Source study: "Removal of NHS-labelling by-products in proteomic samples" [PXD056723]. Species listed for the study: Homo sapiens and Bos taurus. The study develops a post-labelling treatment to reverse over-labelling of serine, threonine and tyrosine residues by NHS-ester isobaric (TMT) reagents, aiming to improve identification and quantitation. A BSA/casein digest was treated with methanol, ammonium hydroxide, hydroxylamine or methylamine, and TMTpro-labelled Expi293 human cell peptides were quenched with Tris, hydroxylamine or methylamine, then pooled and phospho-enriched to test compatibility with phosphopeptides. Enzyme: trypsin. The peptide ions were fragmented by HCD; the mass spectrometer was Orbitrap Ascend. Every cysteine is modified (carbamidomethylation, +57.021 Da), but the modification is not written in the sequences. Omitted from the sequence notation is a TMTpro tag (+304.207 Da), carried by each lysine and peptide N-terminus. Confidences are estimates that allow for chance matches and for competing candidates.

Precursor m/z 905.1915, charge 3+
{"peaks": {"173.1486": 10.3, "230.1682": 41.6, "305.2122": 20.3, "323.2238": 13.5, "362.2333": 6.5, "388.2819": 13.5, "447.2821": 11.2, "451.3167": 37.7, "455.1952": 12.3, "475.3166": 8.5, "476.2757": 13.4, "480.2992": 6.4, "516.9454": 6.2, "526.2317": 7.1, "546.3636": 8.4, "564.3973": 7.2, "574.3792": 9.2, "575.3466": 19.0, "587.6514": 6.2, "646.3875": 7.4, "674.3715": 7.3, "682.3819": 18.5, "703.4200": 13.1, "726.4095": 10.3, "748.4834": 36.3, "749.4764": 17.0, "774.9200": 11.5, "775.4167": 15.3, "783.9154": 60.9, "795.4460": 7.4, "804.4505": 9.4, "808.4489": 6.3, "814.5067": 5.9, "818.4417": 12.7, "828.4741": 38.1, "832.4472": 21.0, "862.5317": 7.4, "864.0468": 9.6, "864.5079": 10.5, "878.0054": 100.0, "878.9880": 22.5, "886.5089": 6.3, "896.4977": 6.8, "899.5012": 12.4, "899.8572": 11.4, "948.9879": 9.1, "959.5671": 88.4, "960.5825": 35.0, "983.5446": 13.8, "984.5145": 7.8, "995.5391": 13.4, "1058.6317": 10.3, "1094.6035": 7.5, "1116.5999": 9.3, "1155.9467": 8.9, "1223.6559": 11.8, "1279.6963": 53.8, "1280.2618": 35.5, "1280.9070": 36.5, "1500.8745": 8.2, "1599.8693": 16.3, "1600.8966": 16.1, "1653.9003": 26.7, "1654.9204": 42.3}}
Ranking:
- GLVEEYVEKVPNPSLK, 99%
Chemical formula: C106[13C]21H208N22[15N]6O35; Error: -13.1 ppm; Share of listed intensity explained: 36%; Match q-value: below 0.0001
Annotation: 451.3167 is y1, 564.3973 is y2, 748.4834 is y4, 862.5317 is y5, 959.5671 is y6, 480.2992 is y6^2+, 1058.6317 is y7, 362.2333 is b1, 475.3166 is b2, 574.3792 is b3, 703.4200 is b4, 995.5391 is b6, 1094.6035 is b7, 1223.6559 is b8, 828.4741 is b9^2+, 878.0054 is b10^2+, 983.5446 is b12^2+, 305.2122 is cleaved tag